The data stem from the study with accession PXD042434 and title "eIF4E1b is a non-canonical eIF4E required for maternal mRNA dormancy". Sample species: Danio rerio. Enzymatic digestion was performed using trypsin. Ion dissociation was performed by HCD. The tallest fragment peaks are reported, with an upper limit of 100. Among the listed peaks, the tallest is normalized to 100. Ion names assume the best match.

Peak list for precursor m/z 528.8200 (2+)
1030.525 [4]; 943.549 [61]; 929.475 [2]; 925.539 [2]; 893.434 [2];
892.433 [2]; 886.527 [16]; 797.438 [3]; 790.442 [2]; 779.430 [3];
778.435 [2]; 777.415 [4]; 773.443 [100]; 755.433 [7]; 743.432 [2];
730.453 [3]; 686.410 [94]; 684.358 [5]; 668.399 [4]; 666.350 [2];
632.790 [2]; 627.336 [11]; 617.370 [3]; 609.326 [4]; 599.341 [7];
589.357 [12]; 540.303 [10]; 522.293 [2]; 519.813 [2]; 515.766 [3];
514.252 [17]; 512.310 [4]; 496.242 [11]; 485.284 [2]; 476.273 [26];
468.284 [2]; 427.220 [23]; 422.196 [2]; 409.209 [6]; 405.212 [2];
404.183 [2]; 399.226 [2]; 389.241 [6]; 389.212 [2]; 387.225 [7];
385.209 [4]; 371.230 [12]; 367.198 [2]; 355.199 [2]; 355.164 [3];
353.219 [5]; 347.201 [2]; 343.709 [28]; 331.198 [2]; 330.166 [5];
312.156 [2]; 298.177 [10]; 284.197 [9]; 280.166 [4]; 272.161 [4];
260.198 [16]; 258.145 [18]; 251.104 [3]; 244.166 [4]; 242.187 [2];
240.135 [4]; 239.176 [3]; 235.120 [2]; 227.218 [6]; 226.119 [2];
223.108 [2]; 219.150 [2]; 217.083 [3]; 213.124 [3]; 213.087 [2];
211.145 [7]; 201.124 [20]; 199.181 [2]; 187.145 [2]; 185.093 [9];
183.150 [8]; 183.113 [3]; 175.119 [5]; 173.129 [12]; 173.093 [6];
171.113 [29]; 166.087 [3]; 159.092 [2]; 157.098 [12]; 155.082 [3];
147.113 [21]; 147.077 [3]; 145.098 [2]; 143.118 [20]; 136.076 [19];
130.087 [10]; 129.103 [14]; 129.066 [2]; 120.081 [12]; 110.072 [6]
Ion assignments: 129.10 is y1-H2O, 130.09 is y1-NH3, 143.12 is a2, 147.11 is y1, 157.10 is internal-SP-CO, 171.11 is b2, 173.13 is internal-IS-CO, 183.11 is internal-IS-H2O, 183.15 is internal-PL-CO, 185.09 is internal-SP, 201.12 is internal-IS, 211.15 is internal-PL, 217.08 is internal-SE, 240.14 is internal-GIS-H2O, 242.19 is y2-H2O, 258.15 is internal-GIS, 260.20 is y2, 280.17 is internal-ISP-H2O, 284.20 is b3, 298.18 is internal-ISP, 312.16 is internal-LSE-H2O, 330.17 is internal-LSE, 343.71 is y6^2+, 353.22 is b4-H2O, 355.20 is internal-GISP, 371.23 is b4, 385.21 is internal-SPLS, 387.23 is y7^2+, 389.24 is y3, 427.22 is internal-PLSE, 468.28 is b5, 476.27 is y4, 519.81 is parent-H2O^2+, 540.30 is internal-PLSEI, 589.36 is y5, 668.40 is b7, 686.41 is y6, 755.43 is y7-H2O, 773.44 is y7, 779.43 is b8-H2O, 797.44 is b8, 886.53 is y8, 925.54 is y9-H2O, 943.55 is y9
Putative IDs: {"LGISPLSEIK": 0.99}
PTMs: none
Elemental formula: C48H85N11O15
Calculated mass: 1055.6227 Da
Mass error: +2.6 ppm
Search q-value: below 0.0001
From protein: Tpd52 like 2a isoform X1 (tpd52l2a, A0A8M2BEH5)
Taxon: Danio rerio
Residues whose order the peaks leave open: none